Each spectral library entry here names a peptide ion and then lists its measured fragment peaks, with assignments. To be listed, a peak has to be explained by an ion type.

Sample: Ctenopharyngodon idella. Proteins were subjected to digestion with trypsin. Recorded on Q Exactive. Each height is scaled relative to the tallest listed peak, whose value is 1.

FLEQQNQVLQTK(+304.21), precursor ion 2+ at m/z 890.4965
(101.071;0.302) "Imm-Q",
(233.164;1.000) "a_2",
(240.098;0.555) "int. EQ-H2O",
(242.149;0.104) "int. LQ",
(243.108;0.298) "int. QN",
(243.132;0.094) "int. LE",
(257.124;0.291) "int. QQ",
(258.108;0.294) "int. EQ",
(261.159;0.644) "b_2",
(305.209;0.116) "whole tag",
(371.164;0.084) "int. QQN",
(390.202;0.121) "b_3",
(451.313;0.610) "y_1",
(518.262;0.120) "b_4",
(552.362;0.801) "y_2",
(663.393;0.318) "y_3-NH3",
(680.420;0.512) "y_3",
(793.506;0.926) "y_4",
(892.564;0.313) "y_5",
(1020.620;0.101) "y_6",
(1134.665;0.268) "y_7"
Confidence in the match: secure, 99%

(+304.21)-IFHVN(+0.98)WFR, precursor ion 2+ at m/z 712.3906
(110.071;0.181) "Imm-H",
(158.092;0.025) "y_1-NH3",
(159.091;0.041) "Imm-W",
(175.119;0.390) "y_1",
(285.133;0.042) "int. FH",
(305.161;0.087) "y_2-NH3",
(322.186;0.043) "y_2",
(384.201;0.027) "int. FHV",
(390.299;0.091) "a_1",
(418.292;0.370) "b_1",
(458.762;0.030) "b_5(2+)",
(491.240;0.028) "y_3-NH3",
(508.266;1.000) "y_3",
(565.362;0.137) "b_2",
(606.266;0.029) "y_4-NH3",
(623.292;0.260) "y_4",
(702.418;0.115) "b_3",
(859.416;0.078) "y_6",
(916.503;0.088) "b_5",
(1006.492;0.187) "y_7"
Confidence in the match: secure, 99%

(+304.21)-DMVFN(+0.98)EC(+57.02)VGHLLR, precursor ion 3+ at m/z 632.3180
(102.055;0.117) "Imm-E",
(104.053;0.400) "Imm-M",
(110.071;0.947) "Imm-H",
(129.102;0.104) "int. VG-CO",
(133.043;0.112) "Imm-C(cam)",
(157.096;0.084) "int. VG",
(175.118;0.648) "y_1",
(195.087;0.061) "int. GH",
(288.202;0.075) "y_2",
(305.209;0.220) "whole tag",
(401.287;0.081) "y_3",
(420.234;1.000) "b_1",
(523.280;0.090) "a_2",
(538.346;0.216) "y_4",
(551.271;0.645) "b_2",
(595.367;0.446) "y_5",
(622.347;0.197) "a_3",
(650.343;0.476) "b_3",
(694.434;0.091) "y_6",
(797.407;0.083) "b_4",
(854.466;0.197) "y_7",
(912.433;0.077) "b_5",
(1098.534;0.270) "y_9",
(1245.590;0.093) "y_10"
Confidence in the match: secure, 98%

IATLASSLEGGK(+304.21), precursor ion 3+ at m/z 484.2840
(102.055;0.557) "Imm-E",
(157.133;0.331) "a_2",
(159.076;0.044) "int. AS",
(173.128;0.132) "int. SL-CO",
(185.129;0.364) "b_2",
(187.143;0.244) "int. TL-CO",
(201.123;0.056) "int. SL",
(215.139;0.326) "int. TL",
(226.160;0.206) "y_1(2+)",
(243.134;0.053) "int. LE",
(254.672;0.201) "y_2(2+)",
(268.164;0.303) "b_3-H2O",
(286.176;0.364) "b_3",
(305.208;0.149) "whole tag",
(357.213;0.140) "int. ATLA",
(381.247;0.062) "b_4-H2O",
(399.260;0.051) "b_4",
(451.315;0.435) "y_1",
(452.289;0.044) "b_5-H2O",
(470.296;0.056) "b_5",
(508.336;0.350) "y_2",
(565.355;1.000) "y_3",
(626.350;0.128) "b_7-H2O",
(676.387;0.172) "y_4-H2O",
(694.398;0.331) "y_4"
Confidence in the match: secure, 99%

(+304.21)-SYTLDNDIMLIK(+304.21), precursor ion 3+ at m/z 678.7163
(104.053;0.178) "Imm-M",
(136.076;0.074) "Imm-Y",
(201.122;0.031) "int. LD-CO",
(217.137;0.155) "int. IM-CO",
(229.118;0.038) "int. LD",
(230.077;0.141) "int. DN",
(245.131;0.093) "int. IM",
(305.208;0.137) "whole tag",
(345.103;0.082) "int. DND",
(392.242;0.212) "b_1",
(451.314;1.000) "y_1",
(458.184;0.029) "int. LDND",
(527.305;0.027) "a_2",
(555.302;0.186) "b_2",
(564.399;0.497) "y_2",
(628.357;0.035) "a_3",
(638.344;0.148) "b_3-H2O",
(656.351;0.267) "b_3",
(769.434;0.173) "b_4",
(808.520;0.219) "y_4",
(884.463;0.195) "b_5",
(998.496;0.031) "b_6",
(1096.505;0.080) "b_7-NH3",
(1113.530;0.742) "b_7"
Confidence in the match: secure, 99%